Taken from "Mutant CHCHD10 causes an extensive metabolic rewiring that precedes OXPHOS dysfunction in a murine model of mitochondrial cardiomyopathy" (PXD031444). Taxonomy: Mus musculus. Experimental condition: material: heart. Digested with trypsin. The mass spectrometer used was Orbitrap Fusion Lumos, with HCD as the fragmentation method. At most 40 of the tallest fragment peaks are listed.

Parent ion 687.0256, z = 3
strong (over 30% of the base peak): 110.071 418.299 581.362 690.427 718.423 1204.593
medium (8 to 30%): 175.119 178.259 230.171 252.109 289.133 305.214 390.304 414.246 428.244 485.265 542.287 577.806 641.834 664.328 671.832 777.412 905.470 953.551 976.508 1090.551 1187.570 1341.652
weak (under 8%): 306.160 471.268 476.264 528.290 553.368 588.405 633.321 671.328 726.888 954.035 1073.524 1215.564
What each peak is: {"175.12": "y(1) +R", "306.16": "y(2) +M", "476.26": "y(4) +AV", "664.33": "y(6) +GM", "777.41": "y(7) +L", "905.47": "y(8) +Q", "976.51": "y(9) +A", "1090.55": "y(10) +N", "1204.59": "y(11) +N", "1341.65": "y(12) +H", "671.33": "y(12)++", "418.30": "b(1) +[TMTpro]-L", "581.36": "b(2) +Y", "718.42": "b(3) +H", "428.24": "b(4)++ +H", "485.27": "b(5)++ +N", "542.29": "b(6)++ +N", "577.81": "b(7)++ +A", "641.83": "b(8)++ +Q", "726.89": "b(10)++ +LG", "289.13": "y(2)-NH3", "1073.52": "y(10)-NH3", "1187.57": "y(11)-NH3", "633.32": "b(8)-NH3++", "390.30": "a(1)", "553.37": "a(2)", "690.43": "a(3)", "252.11": "internal HN", "110.07": "imm. H", "305.21": "tag ion", "671.83": "y(12)++ M+1"}
Call: [TMTpro]-LYHHNNAQLGMAVMR (99%)
Mass error: -1.3 ppm | From protein: Histone-lysine N-methyltransferase Smyd1 (Smyd1, P97443) | Location: 384-398 | Taxon: Mus musculus | Measured neutral mass: 2058.055 Da | Residues whose order the peaks leave open: A12-V13